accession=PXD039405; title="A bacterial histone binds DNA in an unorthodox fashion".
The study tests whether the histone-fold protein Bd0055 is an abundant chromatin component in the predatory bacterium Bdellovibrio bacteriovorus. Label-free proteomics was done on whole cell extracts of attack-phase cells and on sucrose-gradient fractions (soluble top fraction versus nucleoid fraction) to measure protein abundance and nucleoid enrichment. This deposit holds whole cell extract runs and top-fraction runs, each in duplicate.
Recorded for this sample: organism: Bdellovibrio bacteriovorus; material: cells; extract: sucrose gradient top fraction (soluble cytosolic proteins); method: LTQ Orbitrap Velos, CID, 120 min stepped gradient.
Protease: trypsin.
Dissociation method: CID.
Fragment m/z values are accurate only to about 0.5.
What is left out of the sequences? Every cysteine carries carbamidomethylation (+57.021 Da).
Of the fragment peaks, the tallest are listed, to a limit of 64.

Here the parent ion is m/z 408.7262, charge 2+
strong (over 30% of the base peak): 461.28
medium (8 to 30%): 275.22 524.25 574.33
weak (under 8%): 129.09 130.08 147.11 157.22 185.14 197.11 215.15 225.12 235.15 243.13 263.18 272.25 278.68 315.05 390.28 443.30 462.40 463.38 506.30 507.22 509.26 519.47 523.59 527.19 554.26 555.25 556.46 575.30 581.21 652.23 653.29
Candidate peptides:
1. EIIADGAK (99%)
PTMs: none; Formula: C35H61N9O13; Monoisotopic mass: 815.4389 Da; Cleavages seen: 5 of 7; Protein match: enoyl-CoA hydratase (B9G79_09875, A0A1Z3N8R3); Position in protein: 202-209; Organism: Bdellovibrio bacteriovorus
Assignments: 129.09: y1-H2O | 147.11: y1 | 215.15: a2 | 225.12: b2-H2O | 243.13: b2 | 275.22: y3 | 390.28: y4 | 443.30: y5-H2O | 461.28: y5 | 462.40: y5 isotope | 524.25: b5-H2O | 574.33: y6 | 575.30: y6 isotope